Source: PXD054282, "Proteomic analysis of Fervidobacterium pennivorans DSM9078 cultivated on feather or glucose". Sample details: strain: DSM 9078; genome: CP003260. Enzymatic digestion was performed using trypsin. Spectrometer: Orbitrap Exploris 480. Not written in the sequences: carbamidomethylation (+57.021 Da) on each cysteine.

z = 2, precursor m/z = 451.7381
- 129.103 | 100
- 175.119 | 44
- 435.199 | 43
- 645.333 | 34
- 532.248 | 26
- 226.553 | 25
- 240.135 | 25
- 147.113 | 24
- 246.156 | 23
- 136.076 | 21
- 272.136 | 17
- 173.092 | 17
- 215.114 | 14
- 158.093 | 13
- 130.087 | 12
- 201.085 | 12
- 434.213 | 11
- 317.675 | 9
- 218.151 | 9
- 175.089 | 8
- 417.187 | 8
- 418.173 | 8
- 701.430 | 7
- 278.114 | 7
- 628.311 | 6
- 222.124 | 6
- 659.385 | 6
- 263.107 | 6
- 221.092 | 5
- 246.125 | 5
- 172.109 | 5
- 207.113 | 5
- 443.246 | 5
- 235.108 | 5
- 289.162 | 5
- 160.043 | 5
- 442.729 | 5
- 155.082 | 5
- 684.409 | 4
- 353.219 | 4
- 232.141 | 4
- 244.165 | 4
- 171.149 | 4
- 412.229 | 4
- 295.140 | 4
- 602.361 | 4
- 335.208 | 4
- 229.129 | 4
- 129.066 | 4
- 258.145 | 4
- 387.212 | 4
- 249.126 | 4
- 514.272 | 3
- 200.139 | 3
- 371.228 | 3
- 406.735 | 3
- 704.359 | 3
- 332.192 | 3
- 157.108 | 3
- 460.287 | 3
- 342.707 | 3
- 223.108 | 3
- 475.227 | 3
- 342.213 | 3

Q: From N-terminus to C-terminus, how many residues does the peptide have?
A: 8 residues long.

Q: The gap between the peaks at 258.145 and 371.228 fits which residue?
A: The spacing of 113.083 matches leucine or isoleucine (L/I), whose residue mass is 113.084.

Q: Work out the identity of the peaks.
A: 175.119 = y1 | 246.156 = y2 | 475.227 = y4 | 532.248 = y5 | 645.333 = y6 | 258.145 = b2 | 371.228 = b3 | 157.108 = y1-H2O | 158.093 = y1-NH3 | 229.129 = y2-NH3 | 628.311 = y6-NH3 | 240.135 = b2-H2O | 353.219 = b3-H2O | 442.729 = p-H2O++

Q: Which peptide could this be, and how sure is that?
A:
- EKLGNDAR	99%

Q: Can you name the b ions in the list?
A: b2 and b3.